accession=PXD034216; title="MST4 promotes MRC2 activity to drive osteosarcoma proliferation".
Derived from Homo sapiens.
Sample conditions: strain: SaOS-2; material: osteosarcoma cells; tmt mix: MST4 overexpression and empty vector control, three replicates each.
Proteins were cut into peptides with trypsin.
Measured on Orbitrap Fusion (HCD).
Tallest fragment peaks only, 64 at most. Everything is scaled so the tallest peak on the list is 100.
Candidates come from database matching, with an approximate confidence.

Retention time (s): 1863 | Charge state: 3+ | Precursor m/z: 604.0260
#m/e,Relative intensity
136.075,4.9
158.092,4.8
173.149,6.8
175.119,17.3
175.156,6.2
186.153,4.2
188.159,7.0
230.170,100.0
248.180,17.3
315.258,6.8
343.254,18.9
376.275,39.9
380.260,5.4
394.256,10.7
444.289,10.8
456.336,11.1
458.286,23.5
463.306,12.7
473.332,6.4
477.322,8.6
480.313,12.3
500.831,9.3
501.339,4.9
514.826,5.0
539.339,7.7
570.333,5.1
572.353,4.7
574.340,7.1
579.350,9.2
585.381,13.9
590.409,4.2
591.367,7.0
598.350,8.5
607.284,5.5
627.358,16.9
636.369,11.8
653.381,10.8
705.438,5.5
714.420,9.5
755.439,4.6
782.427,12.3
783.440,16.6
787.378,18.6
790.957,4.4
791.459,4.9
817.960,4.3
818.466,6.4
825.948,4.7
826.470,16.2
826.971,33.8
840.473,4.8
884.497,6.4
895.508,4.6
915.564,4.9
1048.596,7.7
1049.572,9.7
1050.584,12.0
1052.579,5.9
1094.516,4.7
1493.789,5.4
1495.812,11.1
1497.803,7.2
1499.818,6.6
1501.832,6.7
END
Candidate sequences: {"[TMT6plex]-AK[TMT6plex]EQIENYK[TMT6plex]": "almost certain, 99%"}
Theoretical neutral mass: 1809.0605 Da
Mass error: -2.4 ppm
Backbone bonds with an ion: 7 of 8
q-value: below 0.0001
Neutral mass: 1809.056 Da
Fragment matches: 136.075: imm. Y, 230.170: whole tag, 376.275: y1, 394.256: b3(2+), 458.286: b4(2+), 514.826: b5(2+), 539.339: y2, 579.350: b6(2+), 598.350: prec-NH3(3+), 636.369: b7(2+), 653.381: y3, 755.439: y8(2+), 782.427: y4, 895.508: y5, 915.564: b4